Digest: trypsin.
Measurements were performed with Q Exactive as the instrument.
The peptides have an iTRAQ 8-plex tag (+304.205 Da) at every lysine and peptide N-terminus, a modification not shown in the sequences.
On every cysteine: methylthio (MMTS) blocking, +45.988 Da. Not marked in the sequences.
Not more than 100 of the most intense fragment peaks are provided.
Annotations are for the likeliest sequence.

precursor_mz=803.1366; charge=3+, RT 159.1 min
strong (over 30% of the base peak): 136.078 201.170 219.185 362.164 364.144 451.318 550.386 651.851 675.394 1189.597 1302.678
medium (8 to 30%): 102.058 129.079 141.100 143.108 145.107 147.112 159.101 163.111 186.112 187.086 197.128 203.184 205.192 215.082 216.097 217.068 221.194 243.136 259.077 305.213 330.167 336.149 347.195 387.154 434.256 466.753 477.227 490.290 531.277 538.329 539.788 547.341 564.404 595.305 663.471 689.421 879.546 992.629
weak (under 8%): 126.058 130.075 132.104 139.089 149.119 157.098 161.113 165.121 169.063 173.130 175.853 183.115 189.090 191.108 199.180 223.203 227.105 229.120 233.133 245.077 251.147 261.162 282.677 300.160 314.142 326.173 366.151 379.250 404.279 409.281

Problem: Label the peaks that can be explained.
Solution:
mz,ion
305.213,intact tag
330.167,internal LSE
434.256,b1
451.318,y1
547.341,b2
550.386,y2
663.471,y3
675.394,b3
879.546,y5
992.629,y6
1189.597,b7
1302.678,b8

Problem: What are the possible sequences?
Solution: ELQQEEQLILSEIVK 99%

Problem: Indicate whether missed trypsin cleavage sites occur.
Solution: No.

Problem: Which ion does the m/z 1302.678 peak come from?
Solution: For m/z 1302.678, the assignment is b8: the first 8 residues (ELQQEEQL), charge 1+.